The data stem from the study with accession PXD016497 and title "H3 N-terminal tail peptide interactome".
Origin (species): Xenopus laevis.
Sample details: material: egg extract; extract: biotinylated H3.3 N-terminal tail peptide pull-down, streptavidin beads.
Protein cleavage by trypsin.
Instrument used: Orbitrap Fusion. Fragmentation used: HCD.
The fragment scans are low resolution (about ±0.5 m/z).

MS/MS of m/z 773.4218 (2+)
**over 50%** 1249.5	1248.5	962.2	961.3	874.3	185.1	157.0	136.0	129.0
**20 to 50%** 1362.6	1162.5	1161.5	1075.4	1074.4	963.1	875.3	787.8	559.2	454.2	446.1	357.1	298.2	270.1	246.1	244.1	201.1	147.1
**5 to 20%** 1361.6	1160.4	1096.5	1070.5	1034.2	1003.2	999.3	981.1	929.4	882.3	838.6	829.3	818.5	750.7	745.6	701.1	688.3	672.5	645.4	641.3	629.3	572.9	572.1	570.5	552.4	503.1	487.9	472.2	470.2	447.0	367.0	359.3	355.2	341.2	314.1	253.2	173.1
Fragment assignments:
mz,ion
147.1,y1 +K
246.1,y2 +V
446.1,y4 +AE
559.2,y5 +L
688.3,y6 +E
874.3,y8 +GE
961.3,y9 +S
1074.4,y10 +L
1161.5,y11 +S
1248.5,y12 +S
1361.6,y13 +L
185.1,b2 +AI
298.2,b3 +L
472.2,b5 +SS
129.0,y1-H2O
454.2,b5-H2O
157.0,a2
270.1,a3
357.1,y3-H2O or a4
447.0,y4 13C
875.3,y8 13C
962.2,y9 13C
1162.5,y11 13C
1249.5,y12 13C
Best match: AILSSLSGEELAEVK, probability 0.99
Formula: C67H116N16O25
Theoretical neutral mass: 1544.8298 Da
Error: -0.5 ppm
Cleavages seen: 11 of 14
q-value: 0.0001
Measured neutral mass: 1544.829 Da
Stretches of unproven order: A1-I2, G8-E9, A12-E13